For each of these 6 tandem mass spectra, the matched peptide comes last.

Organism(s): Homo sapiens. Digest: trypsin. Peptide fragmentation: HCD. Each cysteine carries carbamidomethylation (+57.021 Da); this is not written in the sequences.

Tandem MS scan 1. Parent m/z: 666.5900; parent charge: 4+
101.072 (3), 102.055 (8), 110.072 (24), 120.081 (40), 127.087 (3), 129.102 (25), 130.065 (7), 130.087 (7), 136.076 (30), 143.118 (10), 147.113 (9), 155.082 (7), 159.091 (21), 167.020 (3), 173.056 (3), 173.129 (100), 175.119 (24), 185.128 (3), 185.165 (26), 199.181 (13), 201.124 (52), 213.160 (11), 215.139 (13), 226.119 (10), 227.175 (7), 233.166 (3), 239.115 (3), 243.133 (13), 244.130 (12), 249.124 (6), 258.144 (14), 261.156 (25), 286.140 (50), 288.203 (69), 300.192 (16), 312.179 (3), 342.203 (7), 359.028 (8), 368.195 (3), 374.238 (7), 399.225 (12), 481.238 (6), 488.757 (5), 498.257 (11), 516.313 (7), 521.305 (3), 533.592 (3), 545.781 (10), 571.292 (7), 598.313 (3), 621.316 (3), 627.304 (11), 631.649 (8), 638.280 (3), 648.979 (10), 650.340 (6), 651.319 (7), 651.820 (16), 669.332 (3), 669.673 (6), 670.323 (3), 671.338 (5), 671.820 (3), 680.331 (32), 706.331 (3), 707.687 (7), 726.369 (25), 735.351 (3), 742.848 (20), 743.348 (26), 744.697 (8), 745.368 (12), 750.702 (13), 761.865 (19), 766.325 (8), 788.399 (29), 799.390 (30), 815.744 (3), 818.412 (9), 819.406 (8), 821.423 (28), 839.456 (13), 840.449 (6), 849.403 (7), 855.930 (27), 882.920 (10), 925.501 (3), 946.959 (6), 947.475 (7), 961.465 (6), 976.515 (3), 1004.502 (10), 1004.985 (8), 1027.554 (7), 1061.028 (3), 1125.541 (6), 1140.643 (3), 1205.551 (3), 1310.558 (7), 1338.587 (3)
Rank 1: SLVIELDKELYGPDNHLVEWHR selected as M+1, fairly high, 90%
Elemental formula: C121H184N32O36 | Theoretical neutral mass: 2661.3551 Da | Share of listed intensity explained: 54% | Bond coverage: 19 of 21 | Precursor neutral mass: 2662.331 Da (M+1 peak)
Explained peaks: [(102.055, "immonium E"), (110.072, "immonium H"), (127.087, "GP-CO internal"), (136.076, "immonium Y"), (155.082, "GP internal"), (159.091, "immonium W"), (173.129, "a2+"), (175.119, "y1+"), (185.165, "LV-CO internal"), (201.124, "b2+"), (213.160, "LV internal"), (215.139, "IE-CO internal"), (243.133, "IE internal"), (244.130, "DK internal"), (258.144, "KE internal"), (300.192, "b3+"), (312.179, "y2+"), (342.203, "VIE internal"), (481.238, "y3-NH3+"), (488.757, "y7++"), (498.257, "y3+"), (545.781, "y8++"), (627.304, "y4+"), (631.649, "y15+++"), (651.820, "y10++"), (671.338, "y11-H2O++"), (671.820, "y11-NH3++"), (680.331, "y11++"), (707.687, "y17+++"), (726.369, "y5+"), (750.702, "y18+++"), (761.865, "y12++"), (788.399, "y19+++"), (818.412, "y13++"), (821.423, "y20+++"), (839.456, "y6+"), (882.920, "y14++"), (946.959, "y15++"), (976.515, "y7+"), (1004.502, "y16++"), (1027.554, "b9+"), (1061.028, "y17++"), (1125.541, "y18++"), (1140.643, "b10+")]

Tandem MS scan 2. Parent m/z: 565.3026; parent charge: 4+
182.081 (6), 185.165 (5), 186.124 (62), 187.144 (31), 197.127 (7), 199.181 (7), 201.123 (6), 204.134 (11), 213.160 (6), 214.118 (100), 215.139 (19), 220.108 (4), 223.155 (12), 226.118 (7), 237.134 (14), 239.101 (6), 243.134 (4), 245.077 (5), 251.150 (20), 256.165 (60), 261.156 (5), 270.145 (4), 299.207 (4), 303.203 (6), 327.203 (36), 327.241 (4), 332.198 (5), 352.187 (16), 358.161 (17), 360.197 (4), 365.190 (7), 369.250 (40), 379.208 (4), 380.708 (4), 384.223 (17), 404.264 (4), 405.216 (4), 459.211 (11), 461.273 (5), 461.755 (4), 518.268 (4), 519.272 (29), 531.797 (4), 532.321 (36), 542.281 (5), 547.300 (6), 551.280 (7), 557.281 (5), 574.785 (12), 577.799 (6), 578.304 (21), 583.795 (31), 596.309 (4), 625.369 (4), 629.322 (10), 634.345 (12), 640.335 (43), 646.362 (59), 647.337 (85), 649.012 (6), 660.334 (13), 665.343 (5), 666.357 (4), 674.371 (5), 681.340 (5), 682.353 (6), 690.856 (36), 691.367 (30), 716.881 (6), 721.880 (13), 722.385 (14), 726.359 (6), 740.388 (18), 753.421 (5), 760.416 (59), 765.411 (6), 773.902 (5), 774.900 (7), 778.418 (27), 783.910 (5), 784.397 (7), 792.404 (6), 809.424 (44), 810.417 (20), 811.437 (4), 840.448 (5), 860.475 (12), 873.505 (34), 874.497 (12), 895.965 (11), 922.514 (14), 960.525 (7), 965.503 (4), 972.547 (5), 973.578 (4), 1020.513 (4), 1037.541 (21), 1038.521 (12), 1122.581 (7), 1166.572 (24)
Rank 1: NVVHQLSVTLEDLYNGATRK selected as M+1, fairly high, 90%
Elemental formula: C98H161N29O32 | Theoretical neutral mass: 2256.1862 Da | Share of listed intensity explained: 56% | Bond coverage: 14 of 19 | Precursor neutral mass: 2257.181 Da (M+1 peak)
Explained peaks: [(186.124, "a2+"), (187.144, "TL-CO internal"), (197.127, "TL-H2O internal"), (201.123, "LS internal"), (214.118, "b2+"), (215.139, "TL internal"), (237.134, "VH internal"), (243.134, "LE internal"), (245.077, "ED internal"), (358.161, "LED internal"), (365.190, "VHQ internal"), (379.208, "HQL internal"), (380.708, "b7-H2O++"), (404.264, "y3+"), (405.216, "y7++"), (459.211, "TLED internal"), (461.755, "y8++"), (519.272, "y9++"), (532.321, "y5+"), (574.785, "y10-H2O++"), (578.304, "b5+"), (583.795, "y10++"), (640.335, "y11++"), (646.362, "y6+"), (649.012, "y17+++"), (674.371, "b6-NH3+"), (682.353, "y12-NH3++"), (690.856, "y12++"), (740.388, "y13++"), (760.416, "b7-H2O+"), (774.900, "y14-H2O++"), (778.418, "b7+"), (783.910, "y14++"), (792.404, "y7-NH3+"), (809.424, "y7+"), (840.448, "y15++"), (860.475, "b8-NH3+"), (895.965, "y16-NH3++"), (922.514, "y8+"), (960.525, "b9-H2O+"), (1020.513, "y9-NH3+"), (1037.541, "y9+"), (1166.572, "y10+")]

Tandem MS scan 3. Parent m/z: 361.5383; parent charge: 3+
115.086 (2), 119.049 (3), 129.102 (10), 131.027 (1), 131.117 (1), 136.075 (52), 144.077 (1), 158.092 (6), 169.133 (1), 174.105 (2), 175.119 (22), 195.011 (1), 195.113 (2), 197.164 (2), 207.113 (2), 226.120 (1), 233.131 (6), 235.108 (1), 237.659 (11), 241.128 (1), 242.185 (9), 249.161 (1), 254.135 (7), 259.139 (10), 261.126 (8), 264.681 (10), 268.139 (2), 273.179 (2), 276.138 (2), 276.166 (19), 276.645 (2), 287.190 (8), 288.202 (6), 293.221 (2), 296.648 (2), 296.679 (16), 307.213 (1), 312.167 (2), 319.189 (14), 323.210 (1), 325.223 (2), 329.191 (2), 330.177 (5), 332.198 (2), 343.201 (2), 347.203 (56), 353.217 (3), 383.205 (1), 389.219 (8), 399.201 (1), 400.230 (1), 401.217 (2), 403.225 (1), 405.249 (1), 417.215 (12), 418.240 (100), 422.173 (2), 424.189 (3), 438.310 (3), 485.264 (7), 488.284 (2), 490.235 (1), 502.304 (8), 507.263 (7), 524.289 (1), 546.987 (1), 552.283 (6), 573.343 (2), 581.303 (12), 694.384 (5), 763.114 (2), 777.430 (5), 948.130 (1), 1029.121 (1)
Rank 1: LKM(ox)LYAATR, high, 99%
Elemental formula: C48H83N13O13S | Theoretical neutral mass: 1081.5954 Da | Share of listed intensity explained: 69% | Bond coverage: 8 of 8 | Precursor neutral mass: 1081.593 Da
Explained peaks: [(136.075, "immonium Y"), (158.092, "y1-NH3+"), (174.105, "y3++"), (175.119, "y1+"), (195.113, "b3++"), (207.113, "YA-CO internal"), (233.131, "M(ox)L-CO internal"), (235.108, "YA internal"), (242.185, "b2+"), (259.139, "y2-NH3+"), (261.126, "M(ox)L internal"), (276.138, "KM(ox) internal"), (276.166, "y2+"), (325.223, "b3-CH4SO+"), (329.191, "y3-H2O+"), (330.177, "y3-NH3+"), (347.203, "y3+"), (389.219, "b3+"), (400.230, "y4-H2O+"), (401.217, "y4-NH3+"), (418.240, "y4+"), (424.189, "M(ox)LY internal"), (438.310, "b4-CH4SO+"), (485.264, "y8++"), (502.304, "b4+"), (552.283, "KM(ox)LY internal"), (581.303, "y5+"), (694.384, "y6+")]

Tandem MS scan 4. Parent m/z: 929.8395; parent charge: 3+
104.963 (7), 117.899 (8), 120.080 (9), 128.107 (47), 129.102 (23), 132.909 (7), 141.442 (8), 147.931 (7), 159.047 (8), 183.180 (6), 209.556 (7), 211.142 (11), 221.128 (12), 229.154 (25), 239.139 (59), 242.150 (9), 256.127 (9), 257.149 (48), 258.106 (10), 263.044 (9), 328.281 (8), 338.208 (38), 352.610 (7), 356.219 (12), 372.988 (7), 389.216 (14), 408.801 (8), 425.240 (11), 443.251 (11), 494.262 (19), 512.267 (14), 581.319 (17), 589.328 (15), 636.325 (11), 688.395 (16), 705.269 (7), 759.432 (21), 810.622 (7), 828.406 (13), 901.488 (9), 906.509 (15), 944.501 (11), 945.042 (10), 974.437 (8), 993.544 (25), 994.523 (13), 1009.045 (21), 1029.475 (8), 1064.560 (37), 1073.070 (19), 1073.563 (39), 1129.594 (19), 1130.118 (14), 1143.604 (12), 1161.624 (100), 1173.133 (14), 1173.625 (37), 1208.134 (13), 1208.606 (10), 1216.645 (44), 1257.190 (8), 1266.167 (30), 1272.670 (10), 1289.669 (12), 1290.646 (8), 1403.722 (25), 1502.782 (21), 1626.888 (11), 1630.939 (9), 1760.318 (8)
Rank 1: (ac)-LTVSSLQESGLKVNQPASFAVSLNGAK, fairly high, 90%
Elemental formula: C122H203N33O41 | Theoretical neutral mass: 2786.4814 Da | Share of listed intensity explained: 76% | Bond coverage: 20 of 26 | Precursor neutral mass: 2786.497 Da
Explained peaks: [(120.080, "immonium F"), (128.107, "a1+"), (129.102, "y1-H2O+"), (229.154, "a2+"), (239.139, "b2-H2O+"), (242.150, "LQ internal"), (256.127, "PAS internal"), (257.149, "b2+"), (338.208, "b3-H2O+"), (356.219, "b3+"), (389.216, "y4+"), (425.240, "b4-H2O+"), (443.251, "b4+"), (512.267, "b5-H2O+"), (581.319, "y12++"), (589.328, "y6+"), (688.395, "y7+"), (759.432, "y8+"), (906.509, "y9+"), (944.501, "y19++"), (993.544, "y10+"), (1009.045, "y20++"), (1064.560, "y11+"), (1073.070, "y21++"), (1073.563, "y21++ M+1"), (1129.594, "y22++"), (1143.604, "b22++"), (1161.624, "y12+"), (1173.133, "y23++"), (1173.625, "y23++ M+1"), (1208.134, "y24-NH3++"), (1216.645, "y24++"), (1257.190, "b24++"), (1266.167, "y25++"), (1272.670, "y13-NH3+"), (1289.669, "y13+"), (1403.722, "y14+"), (1502.782, "y15+"), (1626.888, "b15+")]

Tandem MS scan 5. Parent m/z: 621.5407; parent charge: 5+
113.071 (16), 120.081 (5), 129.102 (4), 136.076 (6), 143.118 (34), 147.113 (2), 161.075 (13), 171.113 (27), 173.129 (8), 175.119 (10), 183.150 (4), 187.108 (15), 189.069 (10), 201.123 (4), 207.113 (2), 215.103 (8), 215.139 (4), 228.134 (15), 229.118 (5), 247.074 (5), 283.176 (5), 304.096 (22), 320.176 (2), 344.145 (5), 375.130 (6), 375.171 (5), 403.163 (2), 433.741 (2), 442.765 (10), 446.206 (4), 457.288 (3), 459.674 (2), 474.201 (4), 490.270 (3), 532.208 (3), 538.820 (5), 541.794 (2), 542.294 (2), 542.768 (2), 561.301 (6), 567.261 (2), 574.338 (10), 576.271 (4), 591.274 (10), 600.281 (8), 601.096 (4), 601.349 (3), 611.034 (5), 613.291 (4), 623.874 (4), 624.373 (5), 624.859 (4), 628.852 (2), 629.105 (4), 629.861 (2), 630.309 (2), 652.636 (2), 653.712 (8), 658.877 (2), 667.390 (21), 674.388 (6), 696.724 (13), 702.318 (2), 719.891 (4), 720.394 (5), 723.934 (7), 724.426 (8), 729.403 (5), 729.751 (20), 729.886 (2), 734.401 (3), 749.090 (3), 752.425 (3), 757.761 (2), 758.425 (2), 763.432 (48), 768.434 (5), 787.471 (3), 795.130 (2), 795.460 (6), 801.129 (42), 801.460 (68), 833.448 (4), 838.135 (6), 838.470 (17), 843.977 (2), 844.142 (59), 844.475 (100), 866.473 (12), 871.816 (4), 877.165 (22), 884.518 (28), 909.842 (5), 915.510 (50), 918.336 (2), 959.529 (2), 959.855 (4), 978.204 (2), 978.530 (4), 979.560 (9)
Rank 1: VAGMDVELTVEERNLLSVAYKNVIGARR selected as M+1, fairly high, 90%
Elemental formula: C134H228N40O42S | Theoretical neutral mass: 3101.6656 Da | Share of listed intensity explained: 70% | Bond coverage: 17 of 27 | Precursor neutral mass: 3102.667 Da (M+1 peak)
Explained peaks: [(136.076, "immonium Y"), (143.118, "a2+"), (161.075, "GM-CO internal"), (171.113, "b2+"), (173.129, "TV-CO internal"), (175.119, "y1+"), (187.108, "SV internal"), (189.069, "GM internal"), (201.123, "TV internal"), (215.103, "DV internal"), (215.139, "LT internal"), (228.134, "b3+"), (229.118, "VE internal"), (247.074, "MD internal"), (304.096, "GMD internal"), (344.145, "DVE internal"), (403.163, "GMDV internal"), (446.206, "a5+"), (457.288, "y8++"), (474.201, "b5+"), (538.820, "y9++"), (574.338, "y10++"), (623.874, "y11++"), (624.373, "y11++ M+1"), (653.712, "y17+++"), (658.877, "y12-NH3++"), (667.390, "y12++"), (696.724, "y18+++"), (702.318, "b7+"), (723.934, "y13++"), (729.751, "y19+++"), (763.432, "y20+++"), (801.129, "y21+++"), (801.460, "y21+++ M+1"), (844.142, "y22+++"), (844.475, "y22+++ M+1"), (877.165, "y23+++"), (915.510, "y24+++")]

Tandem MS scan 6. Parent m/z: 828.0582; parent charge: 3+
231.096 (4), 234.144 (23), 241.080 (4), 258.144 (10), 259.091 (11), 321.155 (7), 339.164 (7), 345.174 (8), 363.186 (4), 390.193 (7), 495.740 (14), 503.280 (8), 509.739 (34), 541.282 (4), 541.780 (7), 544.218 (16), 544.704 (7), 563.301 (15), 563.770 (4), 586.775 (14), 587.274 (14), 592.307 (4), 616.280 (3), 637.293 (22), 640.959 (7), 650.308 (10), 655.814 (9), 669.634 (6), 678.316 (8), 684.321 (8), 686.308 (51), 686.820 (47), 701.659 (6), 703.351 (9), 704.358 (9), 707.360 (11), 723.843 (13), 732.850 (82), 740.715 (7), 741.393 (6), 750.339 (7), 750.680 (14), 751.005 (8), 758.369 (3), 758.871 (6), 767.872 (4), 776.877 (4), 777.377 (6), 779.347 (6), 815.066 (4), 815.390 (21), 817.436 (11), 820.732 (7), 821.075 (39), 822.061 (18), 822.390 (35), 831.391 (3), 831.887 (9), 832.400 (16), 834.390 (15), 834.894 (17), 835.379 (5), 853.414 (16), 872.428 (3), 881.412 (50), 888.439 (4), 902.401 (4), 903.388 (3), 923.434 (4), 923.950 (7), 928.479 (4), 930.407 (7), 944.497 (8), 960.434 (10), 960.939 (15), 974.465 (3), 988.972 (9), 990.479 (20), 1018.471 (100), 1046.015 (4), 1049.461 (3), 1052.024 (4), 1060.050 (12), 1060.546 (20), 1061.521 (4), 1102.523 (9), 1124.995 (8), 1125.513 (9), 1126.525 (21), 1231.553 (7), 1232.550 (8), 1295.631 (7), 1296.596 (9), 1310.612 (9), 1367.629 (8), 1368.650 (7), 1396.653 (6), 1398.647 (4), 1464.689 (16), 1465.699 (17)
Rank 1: RTSYEPFHPGPSPVDHDSLESK, high, 99%
Elemental formula: C109H160N30O37 | Theoretical neutral mass: 2481.1561 Da | Share of listed intensity explained: 49% | Bond coverage: 11 of 21 | Precursor neutral mass: 2481.153 Da
Explained peaks: [(234.144, "y2+"), (339.164, "PGPS internal"), (345.174, "y3-H2O+"), (363.186, "y3+"), (509.739, "b8++"), (563.301, "y5+"), (563.770, "y10++"), (586.775, "b10++"), (587.274, "b10++ M+1"), (637.293, "b5+"), (655.814, "y12++"), (684.321, "y13++"), (723.843, "y14-H2O++"), (732.850, "y14++"), (767.872, "b14-H2O++"), (776.877, "b14++"), (777.377, "b14++ M+1"), (815.390, "y7+"), (834.390, "b15++"), (834.894, "b15++ M+1"), (853.414, "a7+"), (881.412, "b7+"), (923.434, "y17++"), (930.407, "y8+"), (960.434, "b17++"), (960.939, "b17++ M+1"), (990.479, "a8+"), (1018.471, "b8+"), (1126.525, "y10+"), (1310.612, "y12+"), (1367.629, "y13+"), (1464.689, "y14+"), (1465.699, "y14+ M+1")]